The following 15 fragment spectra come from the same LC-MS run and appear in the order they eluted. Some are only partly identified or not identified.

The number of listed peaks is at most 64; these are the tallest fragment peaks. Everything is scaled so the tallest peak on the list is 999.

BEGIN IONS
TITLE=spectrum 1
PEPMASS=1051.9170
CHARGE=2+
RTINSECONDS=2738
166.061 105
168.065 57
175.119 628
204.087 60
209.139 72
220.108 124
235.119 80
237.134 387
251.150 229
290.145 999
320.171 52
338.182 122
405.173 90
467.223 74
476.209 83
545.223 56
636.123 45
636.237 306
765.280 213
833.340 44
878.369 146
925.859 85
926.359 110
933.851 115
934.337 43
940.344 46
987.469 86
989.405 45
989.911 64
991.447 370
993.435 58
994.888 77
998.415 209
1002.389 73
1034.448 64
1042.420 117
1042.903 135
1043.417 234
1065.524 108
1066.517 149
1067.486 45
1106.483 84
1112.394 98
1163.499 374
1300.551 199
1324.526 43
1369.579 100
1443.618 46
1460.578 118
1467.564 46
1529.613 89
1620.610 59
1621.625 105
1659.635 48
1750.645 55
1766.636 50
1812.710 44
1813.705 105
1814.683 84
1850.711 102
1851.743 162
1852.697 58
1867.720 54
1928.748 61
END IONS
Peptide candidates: no peptide assigned
Neutral mass: 2101.819 Da

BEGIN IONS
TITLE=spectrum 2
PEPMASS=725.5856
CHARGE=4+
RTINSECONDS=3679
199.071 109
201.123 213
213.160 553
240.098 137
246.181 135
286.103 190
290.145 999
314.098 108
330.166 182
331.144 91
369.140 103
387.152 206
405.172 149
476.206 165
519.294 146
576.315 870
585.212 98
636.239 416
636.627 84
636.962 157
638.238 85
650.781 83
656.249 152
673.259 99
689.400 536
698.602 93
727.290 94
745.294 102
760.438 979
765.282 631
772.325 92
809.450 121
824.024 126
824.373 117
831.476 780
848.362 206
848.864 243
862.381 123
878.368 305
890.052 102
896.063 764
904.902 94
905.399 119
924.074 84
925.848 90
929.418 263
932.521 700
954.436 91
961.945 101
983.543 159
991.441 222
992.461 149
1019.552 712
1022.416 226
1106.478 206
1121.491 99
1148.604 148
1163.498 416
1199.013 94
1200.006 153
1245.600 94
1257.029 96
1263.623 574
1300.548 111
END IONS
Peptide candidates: {"LVTDLTK(ac)VHTEC(cam)C(cam)HGDLLEC(cam)ADDR": "65%", "(ac)-LVTDLTKVHTEC(cam)C(cam)HGDLLEC(cam)ADDR": "15%"}
The site of the modification is ambiguous.
Neutral mass: 2898.313 Da
Fragment annotation under the best match: b_2 213.160, y_2 290.145, int. TDL 330.166, y_3 405.172, y_4 476.206, y_5 636.239, b_16 3+ 636.962, y_11 2+ 650.781, y_6 765.282, y_7 878.368, y_15 2+ 925.848, y_23 3+ 929.418, y_8 991.441, y_9 1106.478, y_10 1163.498, y_11 1300.548

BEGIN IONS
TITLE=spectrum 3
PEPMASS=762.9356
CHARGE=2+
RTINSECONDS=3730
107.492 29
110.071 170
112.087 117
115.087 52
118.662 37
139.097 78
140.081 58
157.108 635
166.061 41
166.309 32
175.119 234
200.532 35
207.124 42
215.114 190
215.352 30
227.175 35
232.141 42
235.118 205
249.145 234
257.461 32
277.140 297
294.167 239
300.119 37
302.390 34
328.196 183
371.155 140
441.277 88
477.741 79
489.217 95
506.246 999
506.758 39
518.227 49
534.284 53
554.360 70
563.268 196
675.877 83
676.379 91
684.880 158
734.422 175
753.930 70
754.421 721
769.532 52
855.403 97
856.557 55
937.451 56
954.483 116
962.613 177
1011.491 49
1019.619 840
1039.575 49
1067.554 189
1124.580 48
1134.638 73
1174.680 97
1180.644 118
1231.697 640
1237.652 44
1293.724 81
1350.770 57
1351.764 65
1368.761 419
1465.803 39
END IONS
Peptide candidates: unidentified
Neutral mass: 1523.857 Da

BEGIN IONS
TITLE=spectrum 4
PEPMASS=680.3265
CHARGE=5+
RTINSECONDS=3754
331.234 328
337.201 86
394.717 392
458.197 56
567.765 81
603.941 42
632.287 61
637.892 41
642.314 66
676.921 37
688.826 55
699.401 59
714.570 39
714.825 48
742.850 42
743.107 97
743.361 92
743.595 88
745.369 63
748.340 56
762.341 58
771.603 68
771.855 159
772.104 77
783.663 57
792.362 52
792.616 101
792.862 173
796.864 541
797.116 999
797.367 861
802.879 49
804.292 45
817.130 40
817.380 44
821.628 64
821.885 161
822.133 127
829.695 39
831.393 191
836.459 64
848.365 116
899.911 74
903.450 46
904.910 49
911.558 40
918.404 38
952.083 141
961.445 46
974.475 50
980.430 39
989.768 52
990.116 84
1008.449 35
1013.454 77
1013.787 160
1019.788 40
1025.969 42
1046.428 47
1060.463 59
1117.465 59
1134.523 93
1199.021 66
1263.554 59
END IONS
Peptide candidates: {"(ac)-LVTDLTKVHTEC(cam)C(cam)HGDLLEC(cam)ADDRADLAK": "30%", "LVTDLTK(ac)VHTEC(cam)C(cam)HGDLLEC(cam)ADDRADLAK": "10%"}
The site of the modification is ambiguous.
Neutral mass: 3396.596 Da
Fragment annotation under the best match: y_3 331.234, y_6 2+ 337.201, y_7 2+ 394.717, int. ADDR 458.197, y_10 2+ 567.765, y_11 2+ 632.287, p-NH3 5+ 676.921, y_12 2+ 688.826, y_13 2+ 745.369, y_20 3+ 783.663, y_14 2+ 802.879, y_15 2+ 831.393, y_16 2+ 899.911, y_8 903.450, y_9 974.475, y_10 1134.523, y_11 1263.554

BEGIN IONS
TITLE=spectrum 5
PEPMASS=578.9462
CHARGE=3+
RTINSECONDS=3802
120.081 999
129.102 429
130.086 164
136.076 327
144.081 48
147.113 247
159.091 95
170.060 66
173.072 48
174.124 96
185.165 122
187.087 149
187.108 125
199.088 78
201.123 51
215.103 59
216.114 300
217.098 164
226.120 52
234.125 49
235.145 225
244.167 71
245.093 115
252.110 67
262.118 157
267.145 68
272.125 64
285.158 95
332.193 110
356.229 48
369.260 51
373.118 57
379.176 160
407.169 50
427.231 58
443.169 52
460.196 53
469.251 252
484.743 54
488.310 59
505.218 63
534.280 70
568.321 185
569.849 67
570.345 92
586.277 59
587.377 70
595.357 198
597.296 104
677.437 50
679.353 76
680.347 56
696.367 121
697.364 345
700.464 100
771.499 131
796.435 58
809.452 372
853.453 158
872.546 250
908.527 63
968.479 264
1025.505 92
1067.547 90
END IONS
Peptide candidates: no reliable match
Neutral mass: 1733.817 Da

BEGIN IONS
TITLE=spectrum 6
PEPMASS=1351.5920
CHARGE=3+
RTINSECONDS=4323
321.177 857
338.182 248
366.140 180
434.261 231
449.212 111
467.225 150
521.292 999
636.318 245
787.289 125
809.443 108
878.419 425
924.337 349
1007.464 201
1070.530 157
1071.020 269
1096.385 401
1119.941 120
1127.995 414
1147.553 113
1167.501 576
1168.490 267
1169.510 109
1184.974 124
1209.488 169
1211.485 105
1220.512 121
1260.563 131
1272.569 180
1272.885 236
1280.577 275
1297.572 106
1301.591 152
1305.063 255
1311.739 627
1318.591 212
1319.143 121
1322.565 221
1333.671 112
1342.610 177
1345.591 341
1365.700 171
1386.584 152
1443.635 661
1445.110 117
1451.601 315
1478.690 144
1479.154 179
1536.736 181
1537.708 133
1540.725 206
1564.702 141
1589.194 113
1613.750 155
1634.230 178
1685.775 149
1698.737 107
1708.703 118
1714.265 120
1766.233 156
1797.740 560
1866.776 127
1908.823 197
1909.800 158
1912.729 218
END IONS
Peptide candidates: {"VHTEC(cam)C(cam)HGDLLEC(cam)ADDRADLAK(carb)YIC(cam)ENQDSISSK": "85%"}
Matched intensity: 55% | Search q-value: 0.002 | Neutral mass: 4051.754 Da
Fragment annotation: y_3 321.177, b_3 338.182, y_4 434.261, b_4-H2O 449.212, b_4 467.225, y_5 521.292, y_6 636.318, b_6 787.289, y_8 878.419, b_7 924.337, y_9 1007.464, y_18 2+ 1071.020, b_9 1096.385, y_10 1167.501, b_10 1209.488, b_21-NH3 2+ 1211.485, y_32 3+ 1272.885, y_11 1280.577, y_22 2+ 1301.591, b_11 1322.565, p-H2O 3+ 1345.591, y_12 1443.635, b_12 1451.601, y_14 1685.775, b_31 2+ 1866.776, y_32 2+ 1908.823, b_16 1912.729

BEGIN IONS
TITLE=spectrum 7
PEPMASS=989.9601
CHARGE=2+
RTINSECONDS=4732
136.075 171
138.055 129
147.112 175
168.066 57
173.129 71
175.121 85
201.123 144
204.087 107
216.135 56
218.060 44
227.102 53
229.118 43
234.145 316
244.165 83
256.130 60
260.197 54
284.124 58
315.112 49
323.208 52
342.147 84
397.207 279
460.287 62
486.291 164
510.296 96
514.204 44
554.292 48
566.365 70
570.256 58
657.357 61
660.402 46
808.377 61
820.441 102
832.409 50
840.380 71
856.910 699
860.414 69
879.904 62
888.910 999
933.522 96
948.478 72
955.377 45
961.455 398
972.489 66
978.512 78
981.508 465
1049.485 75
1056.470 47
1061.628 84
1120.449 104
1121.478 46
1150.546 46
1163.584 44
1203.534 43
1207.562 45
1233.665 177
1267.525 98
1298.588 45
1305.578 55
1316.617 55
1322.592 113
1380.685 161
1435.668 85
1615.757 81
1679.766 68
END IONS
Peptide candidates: {"TTPPM(ox)LDSD(cam)GSFFLYSK": "45%", "TTPPM(ox)LD(cam)SDGSFFLYSK": "25%"}
The site of the modification is ambiguous.
Neutral mass: 1977.906 Da
Fragment annotation under the best match: imm Y 136.075, y_1 147.112, y_2-H2O 216.135, y_2 234.145, int. PPM(ox) 342.147, b_4 397.207, y_4 510.296, int. PPM(ox)LD 570.256, y_5 657.357, y_14 2+ 840.380, y_15-CH4SO 2+ 856.910, y_15-H2O 2+ 879.904, y_15 2+ 888.910, y_8 948.478, y_10 1207.562, y_11-NH3 1305.578, y_11 1322.592, y_12 1435.668, y_14-CH4SO 1615.757, y_14 1679.766

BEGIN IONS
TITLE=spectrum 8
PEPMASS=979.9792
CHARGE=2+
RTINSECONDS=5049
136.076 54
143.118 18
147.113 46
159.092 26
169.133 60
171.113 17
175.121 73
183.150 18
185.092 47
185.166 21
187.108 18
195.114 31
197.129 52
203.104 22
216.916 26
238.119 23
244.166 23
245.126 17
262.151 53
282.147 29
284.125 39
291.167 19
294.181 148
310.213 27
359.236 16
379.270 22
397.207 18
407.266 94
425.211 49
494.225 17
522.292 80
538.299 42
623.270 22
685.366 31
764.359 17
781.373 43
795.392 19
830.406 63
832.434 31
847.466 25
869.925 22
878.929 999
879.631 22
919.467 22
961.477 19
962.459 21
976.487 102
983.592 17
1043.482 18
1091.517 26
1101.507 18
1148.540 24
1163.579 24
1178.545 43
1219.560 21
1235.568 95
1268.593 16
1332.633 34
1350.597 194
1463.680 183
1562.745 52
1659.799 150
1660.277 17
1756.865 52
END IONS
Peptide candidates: {"TTPPVLD(cam)SDGSFFLYSR": "40%", "TTPPVLDSD(cam)GSFFLYSR": "30%"}
The site of the modification is ambiguous.
Neutral mass: 1957.944 Da
Fragment annotation under the best match: imm Y 136.076, int. PV-CO 169.133, y_1 175.121, b_2-H2O 185.092, int. PP 195.114, int. PV 197.129, b_2 203.104, y_2-NH3 245.126, y_2 262.151, b_3-H2O 282.147, int. PPV 294.181, int. PVL 310.213, b_4 397.207, int. PPVL 407.266, y_3 425.211, y_4 538.299, y_5 685.366, y_14 2+ 830.406, y_6 832.434, y_15-H2O 2+ 869.925, y_15 2+ 878.929, y_7 919.467, y_8 976.487, y_9 1091.517, y_10 1178.545, y_11 1350.597, y_12 1463.680, y_13 1562.745, y_14 1659.799, y_15 1756.865

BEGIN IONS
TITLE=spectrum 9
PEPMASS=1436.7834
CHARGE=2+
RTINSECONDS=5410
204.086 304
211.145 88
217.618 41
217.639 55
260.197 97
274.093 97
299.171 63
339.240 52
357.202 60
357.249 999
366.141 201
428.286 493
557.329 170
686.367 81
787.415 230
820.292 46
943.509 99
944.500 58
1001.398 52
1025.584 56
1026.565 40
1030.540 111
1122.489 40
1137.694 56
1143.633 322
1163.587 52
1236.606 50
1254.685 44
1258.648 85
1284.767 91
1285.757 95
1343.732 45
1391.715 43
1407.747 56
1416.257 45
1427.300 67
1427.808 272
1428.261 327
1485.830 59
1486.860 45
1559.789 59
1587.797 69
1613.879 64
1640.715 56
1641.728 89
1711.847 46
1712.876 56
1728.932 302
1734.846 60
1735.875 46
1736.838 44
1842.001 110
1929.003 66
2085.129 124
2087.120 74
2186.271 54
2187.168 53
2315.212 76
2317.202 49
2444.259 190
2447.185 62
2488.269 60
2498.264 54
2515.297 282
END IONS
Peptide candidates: {"SVLGQLGITK(me3)VFSNGADLSGVTEEAPLK": "75%"}
Neutral mass: 2871.552 Da
Fragment annotation: int. PL 211.145, y_2 260.197, int. LGQ 299.171, y_3-H2O 339.240, y_3 357.249, y_4 428.286, y_5 557.329, y_6 686.367, y_7 787.415, y_9 943.509, y_10 1030.540, y_11 1143.633, y_12 1258.648, y_26 2+ 1343.732, p-NH3 2+ 1428.261, b_14 1486.860, y_16 1587.797, y_17 1734.846, y_20-H2O 2087.120

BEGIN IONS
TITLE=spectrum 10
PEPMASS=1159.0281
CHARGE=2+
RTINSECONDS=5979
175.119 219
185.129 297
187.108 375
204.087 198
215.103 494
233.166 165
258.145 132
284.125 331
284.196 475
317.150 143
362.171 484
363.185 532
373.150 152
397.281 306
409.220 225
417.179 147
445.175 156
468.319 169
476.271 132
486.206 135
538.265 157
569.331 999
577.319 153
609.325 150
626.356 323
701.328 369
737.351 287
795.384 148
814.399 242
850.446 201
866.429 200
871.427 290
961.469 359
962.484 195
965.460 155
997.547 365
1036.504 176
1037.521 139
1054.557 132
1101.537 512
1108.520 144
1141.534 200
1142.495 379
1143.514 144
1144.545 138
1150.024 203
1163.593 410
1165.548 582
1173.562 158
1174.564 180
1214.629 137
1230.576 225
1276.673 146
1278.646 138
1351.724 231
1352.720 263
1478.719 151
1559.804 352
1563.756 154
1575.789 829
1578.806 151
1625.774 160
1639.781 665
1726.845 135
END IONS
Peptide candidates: {"EFNAETFTFH(cam)ADIC(cam)TLSEK": "70%"}
Neutral mass: 2316.042 Da
Fragment annotation: y_2-H2O 258.145, y_3 363.185, b_3-H2O 373.150, b_4-NH3 445.175, y_4 476.271, y_5 577.319, y_6 737.351, y_7 850.446, y_8 965.460, y_9 1036.504, p-H2O 2+ 1150.024, y_10 1230.576, y_12 1478.719, y_13 1625.774, y_14 1726.845

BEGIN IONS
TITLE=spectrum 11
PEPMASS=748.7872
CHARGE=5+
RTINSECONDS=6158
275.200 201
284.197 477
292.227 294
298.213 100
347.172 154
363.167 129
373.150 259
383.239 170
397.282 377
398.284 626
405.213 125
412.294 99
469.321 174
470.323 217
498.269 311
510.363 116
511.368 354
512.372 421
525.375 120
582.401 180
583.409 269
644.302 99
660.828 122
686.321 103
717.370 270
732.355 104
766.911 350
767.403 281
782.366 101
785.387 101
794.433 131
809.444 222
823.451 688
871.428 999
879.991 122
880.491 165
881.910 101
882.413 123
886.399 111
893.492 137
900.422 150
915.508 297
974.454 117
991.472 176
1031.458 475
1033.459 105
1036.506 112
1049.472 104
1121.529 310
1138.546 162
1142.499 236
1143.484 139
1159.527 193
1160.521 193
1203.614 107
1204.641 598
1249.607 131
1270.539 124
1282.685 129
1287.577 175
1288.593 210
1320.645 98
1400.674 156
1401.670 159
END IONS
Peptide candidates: {"FK(ac)DLGEENFKALVLIAFAQYLQQC(cam)PFEDHVK": "35%"}
Neutral mass: 3738.900 Da
Fragment annotation: int. ALV 284.197, int. LIA 298.213, int. FAQ 347.172, int. AQY 363.167, y_3 383.239, int. ALVL 397.282, a_3 405.213, int. KALV 412.294, y_4 498.269, y_10 2+ 644.302, b_6 732.355, b_13 2+ 767.403, y_12 2+ 782.366, y_7 871.428, b_15 2+ 880.491, y_14 2+ 881.910, y_14 2+ isotope 882.413, y_8 1031.458, y_9-NH3 1142.499, y_9 1159.527, y_9 isotope 1160.521, y_10-NH3 1270.539, b_22-NH3 2+ 1282.685, y_10 1287.577, y_11 1400.674, y_11 isotope 1401.670

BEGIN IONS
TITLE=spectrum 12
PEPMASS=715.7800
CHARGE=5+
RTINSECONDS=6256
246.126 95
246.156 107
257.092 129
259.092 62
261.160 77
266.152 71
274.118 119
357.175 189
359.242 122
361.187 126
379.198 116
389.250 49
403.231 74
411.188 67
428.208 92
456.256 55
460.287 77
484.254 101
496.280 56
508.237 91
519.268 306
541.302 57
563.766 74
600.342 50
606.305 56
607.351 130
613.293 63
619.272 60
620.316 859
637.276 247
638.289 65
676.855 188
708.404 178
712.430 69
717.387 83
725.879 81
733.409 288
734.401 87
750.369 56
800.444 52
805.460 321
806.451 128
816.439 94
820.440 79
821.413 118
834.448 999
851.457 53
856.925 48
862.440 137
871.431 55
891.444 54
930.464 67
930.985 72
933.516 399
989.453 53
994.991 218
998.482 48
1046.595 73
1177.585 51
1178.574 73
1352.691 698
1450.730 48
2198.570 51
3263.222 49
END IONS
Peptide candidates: {"SGN(deam)TFRPEVHLLPPPSEELALNELVTLTC(cam)LAR": "75%"}
Neutral mass: 3573.864 Da
Fragment annotation: y_2 246.156, int. EE 259.092, int. LNE 357.175, y_3 359.242, int. PPPS 379.198, int. PPSE 411.188, int. PPPSE 508.237, y_4 519.268, b_10 2+ 563.766, y_5 620.316, b_12 2+ 676.855, y_6 733.409, y_7-H2O 816.439, y_7 834.448, b_16-H2O 2+ 856.925, b_17 2+ 930.464, y_8 933.516, b_9 989.453, b_18 2+ 994.991, y_9 1046.595, b_12 1352.691

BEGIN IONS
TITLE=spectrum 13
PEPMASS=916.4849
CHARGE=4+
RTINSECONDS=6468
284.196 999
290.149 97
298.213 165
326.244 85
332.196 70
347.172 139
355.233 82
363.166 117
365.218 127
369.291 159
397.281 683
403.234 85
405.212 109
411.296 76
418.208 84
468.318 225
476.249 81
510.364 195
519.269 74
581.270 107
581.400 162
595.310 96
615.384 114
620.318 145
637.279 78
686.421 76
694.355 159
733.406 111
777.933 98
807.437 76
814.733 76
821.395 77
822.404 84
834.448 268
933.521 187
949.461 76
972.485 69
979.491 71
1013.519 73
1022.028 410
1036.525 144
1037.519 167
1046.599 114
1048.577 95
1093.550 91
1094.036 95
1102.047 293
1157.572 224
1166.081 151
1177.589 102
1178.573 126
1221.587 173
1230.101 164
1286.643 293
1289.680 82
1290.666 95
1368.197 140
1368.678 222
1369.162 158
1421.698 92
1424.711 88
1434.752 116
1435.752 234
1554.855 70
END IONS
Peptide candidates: {"ALVLIAFAQYLQQC(cam)PFEDHVK(me3)LVNEVTEFAK": "30%"}
Neutral mass: 3661.910 Da
Fragment annotation: b_3 284.196, int. AFA 290.149, int. LIA 298.213, int. LVL 326.244, int. IAF 332.196, int. FAQ 347.172, int. AQY 363.166, y_3 365.218, b_4 397.281, int. IAFA 403.234, int. QYL 405.212, int. AFAQ 418.208, y_4-H2O 476.249, b_5 510.364, b_6 581.400, y_5 595.310, y_9 1036.525, y_9 isotope 1037.519, y_18-H2O 2+ 1093.550, y_18-NH3 2+ 1094.036, y_19-H2O 2+ 1157.572, y_22 2+ 1368.678

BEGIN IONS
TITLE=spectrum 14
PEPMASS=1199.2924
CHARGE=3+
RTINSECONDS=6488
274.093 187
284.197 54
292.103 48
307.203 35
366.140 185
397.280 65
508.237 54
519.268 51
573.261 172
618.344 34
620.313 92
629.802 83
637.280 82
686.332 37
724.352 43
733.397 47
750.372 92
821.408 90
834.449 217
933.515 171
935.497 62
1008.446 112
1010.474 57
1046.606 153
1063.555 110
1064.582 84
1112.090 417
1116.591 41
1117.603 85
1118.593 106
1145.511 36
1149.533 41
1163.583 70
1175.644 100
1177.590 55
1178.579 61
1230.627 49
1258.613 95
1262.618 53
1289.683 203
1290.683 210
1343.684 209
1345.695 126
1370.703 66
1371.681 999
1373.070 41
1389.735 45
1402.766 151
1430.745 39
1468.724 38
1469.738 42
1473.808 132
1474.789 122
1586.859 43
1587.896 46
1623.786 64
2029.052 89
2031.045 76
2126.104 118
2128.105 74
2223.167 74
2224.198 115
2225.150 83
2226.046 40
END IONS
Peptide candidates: {"SGNTFRPEVHLLPPPSEELALNELVTLTC(cam)LAR and a sodium ion in place of a proton (+21.982 Da), position not fixed by the fragments": "40%"}
Neutral mass: 3594.855 Da
Fragment annotation: int. PPPSE 508.237, y_4 519.268, y_5 620.313, int. PPPSEE 637.280, y_6 733.397, y_7 834.449, y_8 933.515, b_9 1010.474, y_9 1046.606, y_19 2+ 1063.555, y_20 2+ 1112.090, y_10 1175.644, y_11 1289.683, y_11 isotope 1290.683, y_12 1402.766, y_13 1473.808, y_18 2029.052, y_19 2126.104, y_20 2223.167

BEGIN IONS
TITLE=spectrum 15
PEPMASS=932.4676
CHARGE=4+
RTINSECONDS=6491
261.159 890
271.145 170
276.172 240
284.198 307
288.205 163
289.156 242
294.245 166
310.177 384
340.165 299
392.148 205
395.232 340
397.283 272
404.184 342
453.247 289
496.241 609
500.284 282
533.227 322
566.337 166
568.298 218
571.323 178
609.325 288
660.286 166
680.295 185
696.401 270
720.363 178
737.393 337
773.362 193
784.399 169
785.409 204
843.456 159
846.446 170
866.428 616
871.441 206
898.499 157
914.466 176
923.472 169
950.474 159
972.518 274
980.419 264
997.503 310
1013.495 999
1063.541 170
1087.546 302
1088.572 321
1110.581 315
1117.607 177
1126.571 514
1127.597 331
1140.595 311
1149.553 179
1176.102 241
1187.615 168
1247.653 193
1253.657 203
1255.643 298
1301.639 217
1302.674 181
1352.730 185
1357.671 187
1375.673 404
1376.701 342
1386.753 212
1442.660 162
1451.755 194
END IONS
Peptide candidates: {"(carb)-VFDEFKPLVEEPQNLIKQNC(cam)ELFEQLGEYK": "20%", "VFDEFK(carb)PLVEEPQNLIKQNC(cam)ELFEQLGEYK": "15%"}
The site of the modification is ambiguous.
Neutral mass: 3725.841 Da
Fragment annotation under the best match: y_2 310.177, int. PQN 340.165, int. FDE 392.148, int. PQNL 453.247, y_4 496.241, int. PLVEE 568.298, y_5 609.325, y_6-NH3 720.363, y_6 737.393, y_19 3+ 784.399, y_7 866.428, b_24 3+ 997.503, y_8 1013.495, y_17 2+ 1063.541, y_9 1126.571, y_19 2+ 1176.102, b_10 1247.653, y_10 1255.643, b_22 2+ 1357.671, b_11 1376.701

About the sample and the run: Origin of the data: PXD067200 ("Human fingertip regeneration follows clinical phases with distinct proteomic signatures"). The sample was prepared from Homo sapiens. Human fingertip amputations were treated with a silicone finger cap with a reservoir from which wound fluid was collected at regular intervals during regeneration. Wound fluid proteomes were profiled by gel-based LC-MS/MS to characterize four clinically defined regeneration phases (coagulation, hypergranulation, proliferation, epithelialization). Each wound fluid sample was separated on a gel and cut into several regions that were measured separately. Experimental condition: material: wound fluid; clinical group: fingertip amputation wound; treatment: silicone finger cap. The protein sample was treated with trypsin for digestion. Acquisition instrument: Q Exactive HF.